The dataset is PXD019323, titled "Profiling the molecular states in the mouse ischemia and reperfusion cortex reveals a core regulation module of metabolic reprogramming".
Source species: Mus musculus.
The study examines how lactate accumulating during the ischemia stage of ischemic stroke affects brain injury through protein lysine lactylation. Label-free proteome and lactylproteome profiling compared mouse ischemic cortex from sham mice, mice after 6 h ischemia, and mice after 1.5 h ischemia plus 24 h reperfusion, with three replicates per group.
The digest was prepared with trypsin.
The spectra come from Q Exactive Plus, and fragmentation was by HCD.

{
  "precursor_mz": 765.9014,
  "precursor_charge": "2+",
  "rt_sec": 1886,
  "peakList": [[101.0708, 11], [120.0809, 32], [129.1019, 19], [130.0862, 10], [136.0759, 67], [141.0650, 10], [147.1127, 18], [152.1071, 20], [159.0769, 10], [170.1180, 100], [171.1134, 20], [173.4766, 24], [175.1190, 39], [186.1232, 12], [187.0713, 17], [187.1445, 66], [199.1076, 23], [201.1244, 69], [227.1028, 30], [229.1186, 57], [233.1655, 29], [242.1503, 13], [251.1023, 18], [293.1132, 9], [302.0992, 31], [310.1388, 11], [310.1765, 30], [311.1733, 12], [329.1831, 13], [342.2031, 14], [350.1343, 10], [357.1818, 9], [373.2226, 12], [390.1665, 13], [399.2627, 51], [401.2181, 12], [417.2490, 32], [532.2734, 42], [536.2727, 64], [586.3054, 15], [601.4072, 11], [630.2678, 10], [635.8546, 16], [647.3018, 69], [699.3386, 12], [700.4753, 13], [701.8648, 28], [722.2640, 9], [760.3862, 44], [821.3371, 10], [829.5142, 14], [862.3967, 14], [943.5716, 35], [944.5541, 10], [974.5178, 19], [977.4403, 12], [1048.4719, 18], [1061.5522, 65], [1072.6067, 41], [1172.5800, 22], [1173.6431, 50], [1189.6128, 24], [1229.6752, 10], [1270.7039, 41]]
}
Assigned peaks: [(175.1190, "y1 +R"), (417.2490, "y3 +LE"), (532.2734, "y4 +D"), (647.3018, "y5 +D"), (760.3862, "y6 +I"), (974.5178, "y7 +K(hib)"), (1061.5522, "y8 +S"), (1189.6128, "y9 +Q"), (229.1186, "b2 +DL"), (342.2031, "b3 +L"), (630.2678, "y5-NH3"), (1172.5800, "y9-NH3"), (586.3054, "y9-H2O++"), (201.1244, "a2"), (311.1733, "internal-LQS-H2O"), (329.1831, "internal-LQS"), (101.0708, "imm Q")]
Best match: DLLQSK(hib)IDDLER
Conf.: highly likely
Calculated monoisotopic mass: 1529.7937 Da
Mass error: -3.6 ppm
Intensity explained: 33%
Bonds covered: 9 of 11
Protein match: Neuronal pentraxin-1 (Nptx1, Q62443)
Measured neutral mass: 1529.788 Da
Order taken from the database: D1-L2, L10-E11